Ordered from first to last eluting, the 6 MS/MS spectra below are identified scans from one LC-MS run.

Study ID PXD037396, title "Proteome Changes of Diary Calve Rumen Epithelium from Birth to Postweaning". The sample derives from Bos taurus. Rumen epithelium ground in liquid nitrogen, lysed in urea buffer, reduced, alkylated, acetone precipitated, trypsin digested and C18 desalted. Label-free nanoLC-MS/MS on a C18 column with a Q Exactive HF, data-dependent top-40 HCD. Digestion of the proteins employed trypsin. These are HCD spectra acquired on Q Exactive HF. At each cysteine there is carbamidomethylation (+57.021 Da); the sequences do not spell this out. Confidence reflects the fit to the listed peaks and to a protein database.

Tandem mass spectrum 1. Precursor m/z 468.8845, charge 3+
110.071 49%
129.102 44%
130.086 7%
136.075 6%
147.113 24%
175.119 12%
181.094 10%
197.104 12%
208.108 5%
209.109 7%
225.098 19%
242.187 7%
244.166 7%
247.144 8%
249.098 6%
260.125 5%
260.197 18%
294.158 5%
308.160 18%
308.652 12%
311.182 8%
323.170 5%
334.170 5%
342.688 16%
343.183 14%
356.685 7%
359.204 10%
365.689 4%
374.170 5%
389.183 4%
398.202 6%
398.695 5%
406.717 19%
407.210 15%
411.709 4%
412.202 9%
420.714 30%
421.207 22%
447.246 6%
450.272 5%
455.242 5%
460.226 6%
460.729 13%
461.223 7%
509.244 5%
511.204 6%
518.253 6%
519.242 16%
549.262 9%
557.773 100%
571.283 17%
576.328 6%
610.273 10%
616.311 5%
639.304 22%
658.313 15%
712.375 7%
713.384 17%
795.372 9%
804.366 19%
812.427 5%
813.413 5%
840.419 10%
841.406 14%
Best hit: HAAACVHSPDSPR [near certain, 99%]
Bonds covered: 6 of 12
Identified fragments:
110.071 49% = immonium H
129.102 44% = n/a
130.086 7% = n/a
136.075 6% = n/a
147.113 24% = n/a
175.119 12% = y1
181.094 10% = n/a
197.104 12% = n/a
208.108 5% = n/a
209.109 7% = n/a
225.098 19% = n/a
242.187 7% = n/a
244.166 7% = n/a
247.144 8% = n/a
249.098 6% = n/a
260.125 5% = n/a
260.197 18% = n/a
294.158 5% = n/a
308.160 18% = n/a
308.652 12% = n/a
311.182 8% = n/a
323.170 5% = n/a
334.170 5% = n/a
342.688 16% = n/a
343.183 14% = n/a
356.685 7% = n/a
359.204 10% = y3
365.689 4% = n/a
374.170 5% = b7++
389.183 4% = y7-H2O++
398.202 6% = n/a
398.695 5% = n/a
406.717 19% = n/a
407.210 15% = n/a
411.709 4% = n/a
412.202 9% = n/a
420.714 30% = n/a
421.207 22% = n/a
447.246 6% = n/a
450.272 5% = n/a
455.242 5% = n/a
460.226 6% = n/a
460.729 13% = n/a
461.223 7% = n/a
509.244 5% = n/a
511.204 6% = b5
518.253 6% = n/a
519.242 16% = n/a
549.262 9% = n/a
557.773 100% = n/a
571.283 17% = y5
576.328 6% = n/a
610.273 10% = b6
616.311 5% = n/a
639.304 22% = n/a
658.313 15% = y6
712.375 7% = n/a
713.384 17% = n/a
795.372 9% = y7
804.366 19% = n/a
812.427 5% = n/a
813.413 5% = n/a
840.419 10% = n/a
841.406 14% = n/a

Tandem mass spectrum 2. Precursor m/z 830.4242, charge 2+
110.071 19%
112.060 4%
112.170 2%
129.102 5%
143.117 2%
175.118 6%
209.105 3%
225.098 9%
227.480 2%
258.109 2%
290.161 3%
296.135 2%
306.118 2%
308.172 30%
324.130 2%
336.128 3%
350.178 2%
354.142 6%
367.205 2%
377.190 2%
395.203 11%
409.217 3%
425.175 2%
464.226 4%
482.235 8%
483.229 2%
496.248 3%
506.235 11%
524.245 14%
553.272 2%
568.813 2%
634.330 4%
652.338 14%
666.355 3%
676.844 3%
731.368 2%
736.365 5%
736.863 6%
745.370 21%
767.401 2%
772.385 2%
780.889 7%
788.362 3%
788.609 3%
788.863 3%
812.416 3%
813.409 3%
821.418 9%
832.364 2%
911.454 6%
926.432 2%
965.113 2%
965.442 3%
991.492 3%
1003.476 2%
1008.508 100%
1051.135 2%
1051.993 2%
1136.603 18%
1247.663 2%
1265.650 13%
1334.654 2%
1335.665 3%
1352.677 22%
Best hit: VAHSEKPGSTSAVSFR [near certain, 99%]
Bonds covered: 11 of 15
Identified fragments:
110.071 19% = immonium H
112.060 4% = n/a
112.170 2% = n/a
129.102 5% = n/a
143.117 2% = a2
175.118 6% = y1
209.105 3% = int AH
225.098 9% = int HS
227.480 2% = n/a
258.109 2% = n/a
290.161 3% = b3-H2O
296.135 2% = int AHS
306.118 2% = n/a
308.172 30% = b3
324.130 2% = n/a
336.128 3% = int HSE-H2O
350.178 2% = n/a
354.142 6% = int HSE
367.205 2% = a4
377.190 2% = b4-H2O
395.203 11% = b4
409.217 3% = y3
425.175 2% = int AHSE
464.226 4% = n/a
482.235 8% = int HSEK
483.229 2% = n/a
496.248 3% = y10-NH3++
506.235 11% = b5-H2O
524.245 14% = b5
553.272 2% = n/a
568.813 2% = n/a
634.330 4% = b6-H2O
652.338 14% = b6
666.355 3% = y6
676.844 3% = y13++
731.368 2% = n/a
736.365 5% = y14-H2O++
736.863 6% = y14-NH3++
745.370 21% = y14++
767.401 2% = y7
772.385 2% = n/a
780.889 7% = y15++
788.362 3% = n/a
788.609 3% = n/a
788.863 3% = n/a
812.416 3% = n/a
813.409 3% = n/a
821.418 9% = parent-H2O++
832.364 2% = n/a
911.454 6% = y9
926.432 2% = n/a
965.113 2% = n/a
965.442 3% = n/a
991.492 3% = n/a
1003.476 2% = n/a
1008.508 100% = y10
1051.135 2% = n/a
1051.993 2% = n/a
1136.603 18% = y11
1247.663 2% = n/a
1265.650 13% = y12
1334.654 2% = y13-H2O
1335.665 3% = y13-H2O isotope
1352.677 22% = y13

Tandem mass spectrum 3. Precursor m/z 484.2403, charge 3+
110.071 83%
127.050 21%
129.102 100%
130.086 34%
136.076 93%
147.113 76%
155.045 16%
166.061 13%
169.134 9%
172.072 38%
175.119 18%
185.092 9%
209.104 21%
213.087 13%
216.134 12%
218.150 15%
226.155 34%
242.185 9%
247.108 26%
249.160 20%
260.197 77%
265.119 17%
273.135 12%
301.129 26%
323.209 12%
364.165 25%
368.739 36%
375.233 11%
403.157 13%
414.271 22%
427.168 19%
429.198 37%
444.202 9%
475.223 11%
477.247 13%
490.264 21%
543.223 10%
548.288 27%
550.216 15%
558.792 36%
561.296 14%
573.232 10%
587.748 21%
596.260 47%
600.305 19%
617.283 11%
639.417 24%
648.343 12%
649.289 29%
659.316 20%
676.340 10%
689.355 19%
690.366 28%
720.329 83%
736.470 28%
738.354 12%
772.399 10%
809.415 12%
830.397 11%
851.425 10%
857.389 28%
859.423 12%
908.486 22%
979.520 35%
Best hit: GNYHAVYRDDLK [near certain, 99%]
Bonds covered: 7 of 11
Identified fragments:
110.071 83% = immonium H
127.050 21% = n/a
129.102 100% = y1-H2O
130.086 34% = y1-NH3
136.076 93% = immonium Y
147.113 76% = y1
155.045 16% = b2-NH3
166.061 13% = n/a
169.134 9% = n/a
172.072 38% = b2
175.119 18% = n/a
185.092 9% = n/a
209.104 21% = n/a
213.087 13% = n/a
216.134 12% = n/a
218.150 15% = n/a
226.155 34% = n/a
242.185 9% = y2-H2O
247.108 26% = n/a
249.160 20% = n/a
260.197 77% = y2
265.119 17% = n/a
273.135 12% = n/a
301.129 26% = n/a
323.209 12% = n/a
364.165 25% = n/a
368.739 36% = n/a
375.233 11% = n/a
403.157 13% = n/a
414.271 22% = n/a
427.168 19% = n/a
429.198 37% = n/a
444.202 9% = n/a
475.223 11% = n/a
477.247 13% = n/a
490.264 21% = y8++
543.223 10% = n/a
548.288 27% = n/a
550.216 15% = n/a
558.792 36% = y9++
561.296 14% = n/a
573.232 10% = n/a
587.748 21% = b10-NH3++
596.260 47% = b10++
600.305 19% = n/a
617.283 11% = n/a
639.417 24% = n/a
648.343 12% = n/a
649.289 29% = n/a
659.316 20% = n/a
676.340 10% = n/a
689.355 19% = n/a
690.366 28% = n/a
720.329 83% = n/a
736.470 28% = n/a
738.354 12% = n/a
772.399 10% = n/a
809.415 12% = y6
830.397 11% = n/a
851.425 10% = n/a
857.389 28% = n/a
859.423 12% = n/a
908.486 22% = y7
979.520 35% = y8
Apparently also in the isolation window: SGPKPFSASKPDPPKPVAK/4 at m/z 484.52, with 218.150 = y2; 414.271 = y4; 639.417 = y6; 736.470 = y7; 772.399 = b8

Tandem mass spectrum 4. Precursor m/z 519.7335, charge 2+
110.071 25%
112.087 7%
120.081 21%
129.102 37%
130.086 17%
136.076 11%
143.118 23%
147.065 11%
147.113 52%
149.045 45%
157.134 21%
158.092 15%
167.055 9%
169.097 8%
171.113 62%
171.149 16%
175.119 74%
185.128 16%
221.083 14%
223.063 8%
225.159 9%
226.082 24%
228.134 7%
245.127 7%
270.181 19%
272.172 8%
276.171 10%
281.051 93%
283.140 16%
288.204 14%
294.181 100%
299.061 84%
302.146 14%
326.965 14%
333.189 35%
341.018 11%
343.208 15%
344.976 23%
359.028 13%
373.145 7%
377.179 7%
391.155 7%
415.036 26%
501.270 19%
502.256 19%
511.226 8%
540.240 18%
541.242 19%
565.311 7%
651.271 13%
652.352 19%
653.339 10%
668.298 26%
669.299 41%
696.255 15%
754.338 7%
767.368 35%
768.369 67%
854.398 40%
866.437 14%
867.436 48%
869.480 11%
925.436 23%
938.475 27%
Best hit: MESGAYGAPR [very likely, 85%]
Bonds covered: 3 of 9
Identified fragments:
110.071 25% = n/a
112.087 7% = immonium R-NH3
120.081 21% = n/a
129.102 37% = n/a
130.086 17% = n/a
136.076 11% = immonium Y
143.118 23% = n/a
147.065 11% = n/a
147.113 52% = n/a
149.045 45% = n/a
157.134 21% = n/a
158.092 15% = y1-NH3
167.055 9% = n/a
169.097 8% = n/a
171.113 62% = n/a
171.149 16% = n/a
175.119 74% = y1
185.128 16% = n/a
221.083 14% = n/a
223.063 8% = n/a
225.159 9% = n/a
226.082 24% = n/a
228.134 7% = n/a
245.127 7% = n/a
270.181 19% = n/a
272.172 8% = y2
276.171 10% = n/a
281.051 93% = n/a
283.140 16% = n/a
288.204 14% = n/a
294.181 100% = n/a
299.061 84% = n/a
302.146 14% = n/a
326.965 14% = n/a
333.189 35% = n/a
341.018 11% = n/a
343.208 15% = y3
344.976 23% = n/a
359.028 13% = n/a
373.145 7% = n/a
377.179 7% = n/a
391.155 7% = n/a
415.036 26% = n/a
501.270 19% = n/a
502.256 19% = n/a
511.226 8% = parent-NH3++
540.240 18% = n/a
541.242 19% = n/a
565.311 7% = n/a
651.271 13% = n/a
652.352 19% = n/a
653.339 10% = n/a
668.298 26% = n/a
669.299 41% = n/a
696.255 15% = b7
754.338 7% = n/a
767.368 35% = n/a
768.369 67% = n/a
854.398 40% = n/a
866.437 14% = n/a
867.436 48% = n/a
869.480 11% = n/a
925.436 23% = n/a
938.475 27% = n/a
Apparently also in the isolation window: VAVVQYSDR/2 at m/z 518.77, with 171.113 = b2; 270.181 = b3; 377.179 = y3; 540.240 = y4; 668.298 = y5; 767.368 = y6; 866.437 = y7

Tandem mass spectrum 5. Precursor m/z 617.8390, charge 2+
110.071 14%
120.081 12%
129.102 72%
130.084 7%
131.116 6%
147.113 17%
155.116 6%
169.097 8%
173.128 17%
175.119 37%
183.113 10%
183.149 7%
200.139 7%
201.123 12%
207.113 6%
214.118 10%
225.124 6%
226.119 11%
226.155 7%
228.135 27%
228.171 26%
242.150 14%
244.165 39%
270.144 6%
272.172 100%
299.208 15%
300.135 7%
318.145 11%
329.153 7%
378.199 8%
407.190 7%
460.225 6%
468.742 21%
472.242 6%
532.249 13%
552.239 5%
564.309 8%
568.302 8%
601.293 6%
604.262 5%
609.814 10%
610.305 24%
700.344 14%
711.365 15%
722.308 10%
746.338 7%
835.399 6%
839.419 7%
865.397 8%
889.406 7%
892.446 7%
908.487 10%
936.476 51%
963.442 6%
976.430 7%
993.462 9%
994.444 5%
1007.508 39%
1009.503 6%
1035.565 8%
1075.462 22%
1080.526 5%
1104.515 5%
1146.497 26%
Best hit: VKAPQFSVSGSK [near certain, 99%]
Bonds covered: 8 of 11
Identified fragments:
110.071 14% = n/a
120.081 12% = immonium F
129.102 72% = y1-H2O
130.084 7% = y1-NH3
131.116 6% = n/a
147.113 17% = y1
155.116 6% = n/a
169.097 8% = n/a
173.128 17% = n/a
175.119 37% = n/a
183.113 10% = n/a
183.149 7% = n/a
200.139 7% = n/a
201.123 12% = n/a
207.113 6% = n/a
214.118 10% = n/a
225.124 6% = n/a
226.119 11% = n/a
226.155 7% = n/a
228.135 27% = n/a
228.171 26% = b2
242.150 14% = n/a
244.165 39% = n/a
270.144 6% = n/a
272.172 100% = n/a
299.208 15% = b3
300.135 7% = n/a
318.145 11% = n/a
329.153 7% = n/a
378.199 8% = y4
407.190 7% = n/a
460.225 6% = y9-NH3++
468.742 21% = y9++
472.242 6% = n/a
532.249 13% = n/a
552.239 5% = n/a
564.309 8% = y6
568.302 8% = y11++
601.293 6% = n/a
604.262 5% = n/a
609.814 10% = n/a
610.305 24% = n/a
700.344 14% = n/a
711.365 15% = y7
722.308 10% = n/a
746.338 7% = n/a
835.399 6% = n/a
839.419 7% = y8
865.397 8% = n/a
889.406 7% = n/a
892.446 7% = n/a
908.487 10% = n/a
936.476 51% = y9
963.442 6% = n/a
976.430 7% = n/a
993.462 9% = n/a
994.444 5% = n/a
1007.508 39% = y10
1009.503 6% = n/a
1035.565 8% = n/a
1075.462 22% = n/a
1080.526 5% = n/a
1104.515 5% = n/a
1146.497 26% = n/a

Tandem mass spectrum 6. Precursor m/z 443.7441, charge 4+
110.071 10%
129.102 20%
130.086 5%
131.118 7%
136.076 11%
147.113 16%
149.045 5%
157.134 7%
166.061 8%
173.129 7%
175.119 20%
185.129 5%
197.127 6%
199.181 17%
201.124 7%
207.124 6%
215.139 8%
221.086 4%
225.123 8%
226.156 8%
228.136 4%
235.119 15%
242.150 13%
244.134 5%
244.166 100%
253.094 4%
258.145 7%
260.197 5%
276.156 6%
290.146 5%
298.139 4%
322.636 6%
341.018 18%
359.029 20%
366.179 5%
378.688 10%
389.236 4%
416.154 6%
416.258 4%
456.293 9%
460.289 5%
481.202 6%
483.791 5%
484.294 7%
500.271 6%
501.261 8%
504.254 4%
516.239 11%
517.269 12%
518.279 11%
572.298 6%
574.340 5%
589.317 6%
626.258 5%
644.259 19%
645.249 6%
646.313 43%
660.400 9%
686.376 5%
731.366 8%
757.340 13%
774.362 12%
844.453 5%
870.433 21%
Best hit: RLCAATAAILSKPEDR [very likely, 90%] or LTQIRQIYHTELEK [long shot, 10%]
Bonds covered: 7 of 15
Identified fragments, assuming the first:
110.071 10% = n/a
129.102 20% = n/a
130.086 5% = n/a
131.118 7% = n/a
136.076 11% = n/a
147.113 16% = n/a
149.045 5% = n/a
157.134 7% = n/a
166.061 8% = n/a
173.129 7% = n/a
175.119 20% = y1
185.129 5% = n/a
197.127 6% = n/a
199.181 17% = n/a
201.124 7% = n/a
207.124 6% = n/a
215.139 8% = n/a
221.086 4% = n/a
225.123 8% = n/a
226.156 8% = n/a
228.136 4% = n/a
235.119 15% = n/a
242.150 13% = n/a
244.134 5% = n/a
244.166 100% = n/a
253.094 4% = n/a
258.145 7% = n/a
260.197 5% = n/a
276.156 6% = n/a
290.146 5% = y2
298.139 4% = n/a
322.636 6% = n/a
341.018 18% = n/a
359.029 20% = n/a
366.179 5% = n/a
378.688 10% = n/a
389.236 4% = n/a
416.154 6% = n/a
416.258 4% = n/a
456.293 9% = n/a
460.289 5% = n/a
481.202 6% = n/a
483.791 5% = n/a
484.294 7% = n/a
500.271 6% = n/a
501.261 8% = b4
504.254 4% = n/a
516.239 11% = y4
517.269 12% = n/a
518.279 11% = n/a
572.298 6% = b5
574.340 5% = n/a
589.317 6% = n/a
626.258 5% = n/a
644.259 19% = n/a
645.249 6% = n/a
646.313 43% = n/a
660.400 9% = n/a
686.376 5% = n/a
731.366 8% = y6
757.340 13% = n/a
774.362 12% = n/a
844.453 5% = y7
870.433 21% = n/a